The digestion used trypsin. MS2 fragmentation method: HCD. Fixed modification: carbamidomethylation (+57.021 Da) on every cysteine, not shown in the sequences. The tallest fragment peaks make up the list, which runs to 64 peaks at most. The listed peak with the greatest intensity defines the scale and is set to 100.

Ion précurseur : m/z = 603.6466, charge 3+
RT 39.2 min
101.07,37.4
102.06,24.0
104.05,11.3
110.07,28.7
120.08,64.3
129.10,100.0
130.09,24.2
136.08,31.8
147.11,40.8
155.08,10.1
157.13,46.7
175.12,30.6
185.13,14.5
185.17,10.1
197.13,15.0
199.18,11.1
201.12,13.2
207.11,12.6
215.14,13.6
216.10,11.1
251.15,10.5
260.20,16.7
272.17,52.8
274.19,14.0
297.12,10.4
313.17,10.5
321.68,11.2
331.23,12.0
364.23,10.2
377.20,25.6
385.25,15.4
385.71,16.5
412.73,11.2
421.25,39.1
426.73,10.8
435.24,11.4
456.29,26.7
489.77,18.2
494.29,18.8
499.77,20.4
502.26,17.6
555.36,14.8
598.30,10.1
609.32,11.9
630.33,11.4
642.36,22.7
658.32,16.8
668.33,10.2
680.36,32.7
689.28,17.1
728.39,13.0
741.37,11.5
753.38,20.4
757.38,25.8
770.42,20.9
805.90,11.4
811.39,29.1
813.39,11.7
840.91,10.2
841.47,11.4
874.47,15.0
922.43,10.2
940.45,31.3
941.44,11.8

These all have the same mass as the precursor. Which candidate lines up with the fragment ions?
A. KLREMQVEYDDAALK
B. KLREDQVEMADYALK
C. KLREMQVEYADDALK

Option: B; peptide: KLREDQVEMADYALK.

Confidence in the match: 99%
What each peak is: y1 at 147.11; y2 at 260.20; y3 at 331.23; y4 at 494.29; y5 at 609.32; y6 at 680.36; y7 at 811.39; y8 at 940.45; y14++ at 840.91; b5 at 642.36; b5++ at 321.68; b6 at 770.42; b6++ at 385.71; b7++ at 435.24; b8++ at 499.77; b11++ at 658.32; y1-H2O at 129.10; y1-NH3 at 130.09; y8-H2O at 922.43; b5-NH3++ at 313.17; b6-NH3 at 753.38; b6-NH3++ at 377.20; b7-NH3++ at 426.73; imm. Q at 101.07; imm. E at 102.06; imm. M at 104.05; imm. Y at 136.08